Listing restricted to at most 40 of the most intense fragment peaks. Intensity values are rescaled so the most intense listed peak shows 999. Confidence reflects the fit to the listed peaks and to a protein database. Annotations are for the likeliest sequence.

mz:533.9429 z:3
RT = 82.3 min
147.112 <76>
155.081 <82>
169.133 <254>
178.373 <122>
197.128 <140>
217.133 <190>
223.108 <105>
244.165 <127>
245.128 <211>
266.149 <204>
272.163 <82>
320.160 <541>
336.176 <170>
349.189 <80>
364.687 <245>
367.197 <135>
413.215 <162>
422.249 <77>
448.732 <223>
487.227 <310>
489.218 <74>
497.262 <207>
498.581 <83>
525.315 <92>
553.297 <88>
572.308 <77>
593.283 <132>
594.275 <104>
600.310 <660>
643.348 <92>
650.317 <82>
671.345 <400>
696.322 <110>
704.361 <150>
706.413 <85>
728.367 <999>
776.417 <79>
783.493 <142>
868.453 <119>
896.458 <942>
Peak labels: 728.367 is b7 | 896.458 is b9 | 600.310 is b5 | 320.160 is y3 | 671.345 is b6 | 487.227 is b4 | 169.133 is int(PV-CO) | 364.687 is b7^2 | 448.732 is b9^2 | 245.128 is int(PF) | 497.262 is b10^2 | 266.149 is int(PAP) | 217.133 is int(PF-CO) | 336.176 is b6^2 | 413.215 is b8^2 | 704.361 is y7 | 197.128 is int(PV) | 223.108 is y2 | 643.348 is a6 | 553.297 is int(PAPVST) | 155.081 is int(GP)
Leading candidate: [Carbamidomethyl]-RSDALAGPAPVSTPFG
Reliability: 0.60
Lower-ranked matches: RSD[Carbamidomethyl]ALAGPAPVSTPFG (0.10)
Positional isomers that this scan does not fully resolve.

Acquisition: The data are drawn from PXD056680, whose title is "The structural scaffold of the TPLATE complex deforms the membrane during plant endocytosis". Sample from Arabidopsis thaliana. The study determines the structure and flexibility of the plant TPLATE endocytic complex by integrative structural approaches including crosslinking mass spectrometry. Enzyme used for proteolysis: trypsin.